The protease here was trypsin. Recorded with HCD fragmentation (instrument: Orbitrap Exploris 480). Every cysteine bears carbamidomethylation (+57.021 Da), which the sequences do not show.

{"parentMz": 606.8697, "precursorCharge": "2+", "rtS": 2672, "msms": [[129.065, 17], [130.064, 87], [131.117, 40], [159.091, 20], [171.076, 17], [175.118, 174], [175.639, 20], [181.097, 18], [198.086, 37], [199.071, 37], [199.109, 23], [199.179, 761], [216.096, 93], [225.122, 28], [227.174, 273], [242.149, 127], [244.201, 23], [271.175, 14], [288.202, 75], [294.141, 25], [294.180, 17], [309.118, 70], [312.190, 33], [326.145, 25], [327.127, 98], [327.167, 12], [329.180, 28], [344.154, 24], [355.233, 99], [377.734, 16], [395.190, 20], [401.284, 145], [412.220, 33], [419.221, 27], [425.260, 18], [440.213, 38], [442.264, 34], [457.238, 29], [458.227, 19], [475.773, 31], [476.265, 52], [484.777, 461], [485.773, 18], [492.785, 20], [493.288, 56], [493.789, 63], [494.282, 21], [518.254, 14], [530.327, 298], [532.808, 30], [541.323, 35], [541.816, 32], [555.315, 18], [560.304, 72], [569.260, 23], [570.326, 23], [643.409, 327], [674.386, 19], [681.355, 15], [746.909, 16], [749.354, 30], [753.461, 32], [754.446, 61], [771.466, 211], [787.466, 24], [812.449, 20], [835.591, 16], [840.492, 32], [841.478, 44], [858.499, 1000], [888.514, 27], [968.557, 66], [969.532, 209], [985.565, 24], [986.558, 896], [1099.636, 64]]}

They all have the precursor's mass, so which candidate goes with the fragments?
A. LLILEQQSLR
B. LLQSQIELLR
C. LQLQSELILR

Choose B, LLQSQIELLR. Totals of matched b and y ions: 6 for A, 15 for B and 10 for C.

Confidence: confident, 99%
Peak identities: 175.12 y1, 198.09 int QS-H2O, 199.18 a2, 216.10 int QS, 227.17 b2, 242.15 int LQ, 271.18 y2-NH3, 288.20 y2, 326.15 int QSQ-H2O, 329.18 int LQS, 344.15 int QSQ, 355.23 b3, 401.28 y3, 442.26 b4, 457.24 int LQSQ, 484.78 y8-H2O++, 493.79 y8++, 530.33 y4, 541.32 y9-H2O++, 541.82 y9-NH3++, 570.33 b5, 643.41 y5, 753.46 y6-H2O, 754.45 y6-NH3, 771.47 y6, 812.45 b7, 840.49 y7-H2O, 841.48 y7-NH3, 858.50 y7, 968.56 y8-H2O, 969.53 y8-NH3, 986.56 y8, 1099.64 y9